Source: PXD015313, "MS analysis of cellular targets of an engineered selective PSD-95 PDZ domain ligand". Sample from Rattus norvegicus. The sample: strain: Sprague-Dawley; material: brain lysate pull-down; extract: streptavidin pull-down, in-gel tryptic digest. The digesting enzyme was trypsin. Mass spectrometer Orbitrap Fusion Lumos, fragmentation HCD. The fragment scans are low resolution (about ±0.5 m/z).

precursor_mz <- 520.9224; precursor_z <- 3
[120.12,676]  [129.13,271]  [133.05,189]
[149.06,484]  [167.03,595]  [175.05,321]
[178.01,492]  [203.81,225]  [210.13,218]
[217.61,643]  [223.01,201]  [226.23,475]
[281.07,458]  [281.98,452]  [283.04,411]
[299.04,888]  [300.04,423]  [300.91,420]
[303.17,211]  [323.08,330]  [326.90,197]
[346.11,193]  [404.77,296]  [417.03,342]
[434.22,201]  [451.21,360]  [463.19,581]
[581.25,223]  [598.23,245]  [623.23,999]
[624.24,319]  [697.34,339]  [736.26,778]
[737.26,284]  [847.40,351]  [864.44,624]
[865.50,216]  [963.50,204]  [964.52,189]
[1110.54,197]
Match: [+57.0215]-KGAHFVQLC[+57.0215]C[+57.0215]QR
Posterior probability: 45%
Competing matches: KGAH[+57.0215]FVQLC[+57.0215]C[+57.0215]QR 20%
The doubt is over which residue is modified.
Measured neutral mass: 1559.745 Da
Peak annotations under the best match: 120.12 (imm F) | 175.05 (y1) | 226.23 (b4^2) | 303.17 (y2) | 434.22 (b4-17) | 451.21 (b4) | 463.19 (y3) | 581.25 (b5-17) | 598.23 (b5) | 623.23 (y4) | 697.34 (b6) | 736.26 (y5) | 737.26 (y5+i) | 864.44 (y6) | 865.50 (y6+i) | 963.50 (y7) | 1110.54 (y8)